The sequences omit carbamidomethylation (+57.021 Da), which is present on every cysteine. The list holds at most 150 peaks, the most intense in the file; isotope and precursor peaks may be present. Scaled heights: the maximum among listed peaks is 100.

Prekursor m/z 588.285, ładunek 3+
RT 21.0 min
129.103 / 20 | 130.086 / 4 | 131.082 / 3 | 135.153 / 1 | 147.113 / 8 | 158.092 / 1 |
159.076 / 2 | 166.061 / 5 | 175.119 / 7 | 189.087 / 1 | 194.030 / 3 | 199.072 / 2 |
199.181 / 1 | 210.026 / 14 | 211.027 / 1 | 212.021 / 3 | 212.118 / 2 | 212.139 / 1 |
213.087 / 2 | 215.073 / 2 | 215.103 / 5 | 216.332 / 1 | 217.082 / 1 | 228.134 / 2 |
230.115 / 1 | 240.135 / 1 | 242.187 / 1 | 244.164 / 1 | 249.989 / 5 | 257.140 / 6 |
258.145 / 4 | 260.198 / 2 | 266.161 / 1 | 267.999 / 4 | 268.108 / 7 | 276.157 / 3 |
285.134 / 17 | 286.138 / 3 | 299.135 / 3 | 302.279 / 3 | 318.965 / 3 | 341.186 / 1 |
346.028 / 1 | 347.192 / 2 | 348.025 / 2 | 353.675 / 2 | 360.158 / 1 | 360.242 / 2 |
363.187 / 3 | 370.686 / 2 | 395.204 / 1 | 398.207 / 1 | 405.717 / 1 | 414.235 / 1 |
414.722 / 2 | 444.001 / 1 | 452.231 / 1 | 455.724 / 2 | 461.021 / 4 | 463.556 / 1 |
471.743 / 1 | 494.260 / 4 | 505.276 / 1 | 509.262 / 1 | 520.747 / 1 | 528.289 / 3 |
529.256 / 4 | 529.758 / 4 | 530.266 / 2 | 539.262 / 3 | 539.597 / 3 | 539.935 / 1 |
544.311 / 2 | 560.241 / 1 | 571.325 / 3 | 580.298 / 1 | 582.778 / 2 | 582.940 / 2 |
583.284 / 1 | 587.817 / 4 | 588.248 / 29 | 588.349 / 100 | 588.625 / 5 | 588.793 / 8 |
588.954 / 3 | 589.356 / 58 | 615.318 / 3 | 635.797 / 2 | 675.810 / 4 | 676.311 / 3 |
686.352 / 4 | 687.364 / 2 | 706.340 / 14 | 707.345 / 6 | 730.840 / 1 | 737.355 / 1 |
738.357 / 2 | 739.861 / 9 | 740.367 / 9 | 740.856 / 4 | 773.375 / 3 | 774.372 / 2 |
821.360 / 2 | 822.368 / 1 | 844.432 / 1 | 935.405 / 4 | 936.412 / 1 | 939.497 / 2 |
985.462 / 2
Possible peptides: {"FHKGETKNDPDFAEK": "near certain, 99%"}
Modified residues: none
Explained intensity: 29%
Bonds covered: 11 of 14
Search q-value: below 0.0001
Organism: Ectocarpus siliculosus
Order not shown by the fragments: G4-E5, T6-K7, P10-D11
Annotated peaks: 147.113: y1, 276.157: y2, 347.192: y3, 494.260: y4, 706.340: y6, 353.675: y6(2+), 821.360: y7, 935.405: y8, 582.778: y10(2+), 675.810: y12(2+), 739.861: y13(2+), 539.262: y14(3+), 285.134: b2, 414.722: b7(2+), 471.743: b8(2+), 529.256: b9(2+), 129.103: y1-18, 130.086: y1-17, 258.145: y2-18, 405.717: b7-18(2+), 520.747: b9-17(2+), 257.140: a2, 360.158: int. PDF, 286.138: b2 isotope, 529.758: b9(2+) isotope, 539.597: y14(3+) isotope, 539.935: y14(3+) 2nd isotope, 583.284: y10(2+) isotope, 676.311: y12(2+) isotope, 707.345: y6 isotope, 740.367: y13(2+) isotope, 822.368: y7 isotope, 936.412: y8 isotope

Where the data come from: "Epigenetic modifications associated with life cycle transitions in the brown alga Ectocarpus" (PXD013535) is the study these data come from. Species: Ectocarpus siliculosus. Experimental condition: strain: Ec32; material: histones from isolated nuclei; extract: acid-extracted histones, SDS-PAGE gel band, protease digest. Enzyme used for proteolysis: trypsin. These are HCD spectra acquired on Q Exactive HF-X.